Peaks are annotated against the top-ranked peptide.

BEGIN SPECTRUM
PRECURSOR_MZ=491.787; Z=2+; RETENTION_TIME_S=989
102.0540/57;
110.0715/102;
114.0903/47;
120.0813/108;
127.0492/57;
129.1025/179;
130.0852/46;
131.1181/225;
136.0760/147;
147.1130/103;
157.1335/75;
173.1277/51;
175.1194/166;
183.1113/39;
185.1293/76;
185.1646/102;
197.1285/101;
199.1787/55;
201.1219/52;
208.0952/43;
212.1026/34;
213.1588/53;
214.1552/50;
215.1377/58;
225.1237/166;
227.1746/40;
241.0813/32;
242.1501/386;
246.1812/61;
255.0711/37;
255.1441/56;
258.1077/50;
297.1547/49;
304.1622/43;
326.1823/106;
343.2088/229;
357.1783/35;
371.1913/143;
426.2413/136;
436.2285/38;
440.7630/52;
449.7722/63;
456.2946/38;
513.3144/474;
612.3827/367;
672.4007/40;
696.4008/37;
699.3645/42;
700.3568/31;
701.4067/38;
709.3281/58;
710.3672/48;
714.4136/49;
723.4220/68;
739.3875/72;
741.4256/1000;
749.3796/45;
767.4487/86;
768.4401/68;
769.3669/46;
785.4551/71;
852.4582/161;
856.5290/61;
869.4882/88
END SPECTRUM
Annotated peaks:
175.1194  y1
343.2088  y3
456.2946  y4
513.3144  y5
612.3827  y6
741.4256  y7
869.4882  y8
242.1501  b2
371.1913  b3
326.1823  y3-NH3
723.4220  y7-H2O
852.4582  y8-NH3
426.2413  y8-H2O^2
225.1237  b2-NH3
214.1552  a2
258.1077  internal-QE
357.1783  internal-QEV
102.0540  imm E
Proposed peptide: LQEVGLPAR - 0.99
Mods: none
Molecular formula: C43H75N13O13
Explained intensity: 55%
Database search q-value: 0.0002
Species: Vibrio cholerae
Precursor neutral mass: 981.559 Da
Order not shown by the fragments: P7-A8

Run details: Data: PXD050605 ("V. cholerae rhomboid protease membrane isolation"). Sample source (organism): Vibrio cholerae O1 biovar El Tor str. N16961. Experimental condition: strain: N16961; material: membrane fraction; fraction: gel band 10. Digested with trypsin. Note that the instrument was Orbitrap Fusion Lumos.